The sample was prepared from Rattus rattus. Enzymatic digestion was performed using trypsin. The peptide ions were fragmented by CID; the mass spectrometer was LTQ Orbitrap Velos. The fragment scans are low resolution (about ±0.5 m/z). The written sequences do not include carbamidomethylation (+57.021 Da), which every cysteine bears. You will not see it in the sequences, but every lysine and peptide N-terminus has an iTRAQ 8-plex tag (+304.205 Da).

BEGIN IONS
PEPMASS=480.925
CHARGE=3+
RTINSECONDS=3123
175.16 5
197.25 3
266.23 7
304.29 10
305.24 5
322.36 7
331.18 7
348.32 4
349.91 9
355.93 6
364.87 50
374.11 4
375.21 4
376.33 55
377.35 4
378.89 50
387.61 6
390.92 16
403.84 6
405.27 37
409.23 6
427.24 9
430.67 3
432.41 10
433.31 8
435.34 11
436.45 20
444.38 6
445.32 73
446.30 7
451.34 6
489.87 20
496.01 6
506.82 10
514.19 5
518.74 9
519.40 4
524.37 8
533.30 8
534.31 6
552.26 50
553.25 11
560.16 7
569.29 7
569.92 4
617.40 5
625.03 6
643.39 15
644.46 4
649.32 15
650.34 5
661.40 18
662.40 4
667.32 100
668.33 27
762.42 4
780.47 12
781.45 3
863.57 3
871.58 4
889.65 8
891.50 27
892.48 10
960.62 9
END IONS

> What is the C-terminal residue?
R (arginine).

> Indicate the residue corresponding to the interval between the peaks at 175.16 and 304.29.
Observed 129.13, residue mass 129.04, matched to glutamate (E).

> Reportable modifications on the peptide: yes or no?
No, there is none to report.

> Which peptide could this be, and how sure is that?
ASPTLDFTER (0.99)

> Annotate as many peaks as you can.
175.16 -> y(1), 304.29 -> y(2), 348.32 -> a(1), 376.33 -> b(1), 377.35 -> b(1) iso1, 378.89 -> b(5)-H2O(2+), 390.92 -> y(6)(2+), 405.27 -> y(3), 432.41 -> y(7)-H2O(2+), 435.34 -> a(2), 436.45 -> b(6)-H2O(2+), 445.32 -> b(6)(2+) or b(2)-H2O, 489.87 -> y(8)(2+), 518.74 -> b(7)(2+), 524.37 -> y(9)-H2O(2+), 533.30 -> y(9)(2+), 552.26 -> y(4), 553.25 -> y(4) iso1, 643.39 -> b(4)-H2O, 644.46 -> b(4)-H2O iso1, 649.32 -> y(5)-H2O, 661.40 -> b(4), 662.40 -> b(4) iso1, 667.32 -> y(5), 668.33 -> y(5) iso1, 762.42 -> y(6)-H2O, 780.47 -> y(6), 781.45 -> y(6) iso1, 871.58 -> b(6)-H2O, 889.65 -> b(6)

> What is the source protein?
Synaptojanin-1 (Synj1, Q62910, Rattus norvegicus), residues 1565 to 1574.

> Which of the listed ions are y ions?
y1, y2, y3, y4, y5, y6, y8 and y9.

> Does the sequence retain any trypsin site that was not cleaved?
None.